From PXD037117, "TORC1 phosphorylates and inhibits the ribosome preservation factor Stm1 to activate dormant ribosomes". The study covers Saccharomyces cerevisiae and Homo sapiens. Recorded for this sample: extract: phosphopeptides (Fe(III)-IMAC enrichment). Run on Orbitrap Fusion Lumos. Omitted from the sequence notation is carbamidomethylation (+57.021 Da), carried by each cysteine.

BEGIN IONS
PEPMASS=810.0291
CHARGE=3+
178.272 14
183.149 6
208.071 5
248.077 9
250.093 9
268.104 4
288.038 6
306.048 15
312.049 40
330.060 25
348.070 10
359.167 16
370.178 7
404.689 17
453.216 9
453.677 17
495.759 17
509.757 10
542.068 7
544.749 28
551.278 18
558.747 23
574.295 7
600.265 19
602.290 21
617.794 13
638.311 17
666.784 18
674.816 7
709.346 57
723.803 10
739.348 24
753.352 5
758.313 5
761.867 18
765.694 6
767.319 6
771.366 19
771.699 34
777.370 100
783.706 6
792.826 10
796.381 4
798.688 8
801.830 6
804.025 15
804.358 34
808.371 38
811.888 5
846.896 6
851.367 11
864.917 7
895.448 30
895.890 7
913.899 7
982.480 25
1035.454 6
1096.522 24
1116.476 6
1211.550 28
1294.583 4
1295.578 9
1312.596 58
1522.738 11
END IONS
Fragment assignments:
551.28 y5
638.31 y6 +S
709.35 y7 +A
895.45 y9 +SV
982.48 y10 +S
1096.52 y11 +N
1211.55 y12 +D
1312.60 y13 +T
1522.74 y15 +PI
761.87 y15 2+
913.90 y17 2+ +HS(ph)
1035.45 y20 2+ +SGV
359.17 b3 +RSD
602.29 b6 +SGV
739.35 b7 +H
370.18 b7 2+
453.68 b8 2+ +S(ph)
1116.48 b10 +PI
558.75 b10 2+
666.78 b12 2+ +TD
723.80 b13 2+ +N
767.32 b14 2+ +S
895.89 b17 2+ +SVA
1294.58 y13-H2O
1295.58 y13-NH3
753.35 y15-NH3 2+
796.38 y16-H3PO4 2+
864.92 y17-H3PO4 2+
808.37 b8-H3PO4
404.69 b8-H3PO4 2+
453.22 b9-H3PO4 2+
509.76 b10-H3PO4 2+
600.27 b11-H2O 2+
617.79 b12-H3PO4 2+
674.82 b13-H3PO4 2+
758.31 b14-H2O 2+
801.83 b15-H2O 2+
851.37 b16-H2O 2+
846.90 b17-H3PO4 2+
574.30 a6
777.37 precursor-H3PO4 3+
804.03 precursor-H2O 3+
804.36 precursor-NH3 3+
Proposed peptide: RSDSGVHS(ph)PITDNSSVASSTTSR
Conf.: secure
PTMs: phosphorylation on S8 | Theoretical neutral mass: 2427.0663 Da | Error: -0.4 ppm | Cleavages seen: 12 of 22 | Order not fixed by the main ion series: R1-D3, S4-V6, P9-I10, S15-V16, S19-R23